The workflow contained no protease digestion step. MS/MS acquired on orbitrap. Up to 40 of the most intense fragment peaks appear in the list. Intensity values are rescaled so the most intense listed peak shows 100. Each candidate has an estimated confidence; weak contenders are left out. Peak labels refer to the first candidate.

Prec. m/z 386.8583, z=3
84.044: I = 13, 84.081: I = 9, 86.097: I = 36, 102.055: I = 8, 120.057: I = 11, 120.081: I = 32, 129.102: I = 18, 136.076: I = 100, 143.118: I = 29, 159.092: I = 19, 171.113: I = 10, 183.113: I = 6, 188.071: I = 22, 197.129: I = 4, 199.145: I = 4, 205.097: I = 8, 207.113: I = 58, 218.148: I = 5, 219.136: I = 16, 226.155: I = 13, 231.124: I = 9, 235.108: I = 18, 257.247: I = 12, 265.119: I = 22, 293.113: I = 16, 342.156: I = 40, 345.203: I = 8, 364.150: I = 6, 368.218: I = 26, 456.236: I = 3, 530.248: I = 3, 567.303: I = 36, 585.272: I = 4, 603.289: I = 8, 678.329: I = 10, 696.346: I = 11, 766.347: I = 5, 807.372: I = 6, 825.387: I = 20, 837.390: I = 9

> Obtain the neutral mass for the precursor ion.
1157.553 Da [(m/z − 1.00728) × 3].

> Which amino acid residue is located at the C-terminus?
Tryptophan (W).

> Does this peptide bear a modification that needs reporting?
No modifications to list.

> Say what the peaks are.
y1 = 205.10, y2 = 342.16, y4 = 567.30, y5 = 696.35, y6 = 825.39, y8++ = 530.25, b2 = 171.11, y5-H2O = 678.33, y6-H2O = 807.37, a2 = 143.12, AY-CO internal = 207.11, PK internal = 226.16, AY internal = 235.11, YE-CO internal = 265.12, YE internal = 293.11, AYE internal = 364.15, immonium E-H2O = 84.04, immonium K-NH3 = 84.08, immonium E = 102.06, immonium Y = 136.08, immonium W = 159.09

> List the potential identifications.
VAYEEPKHW (99%)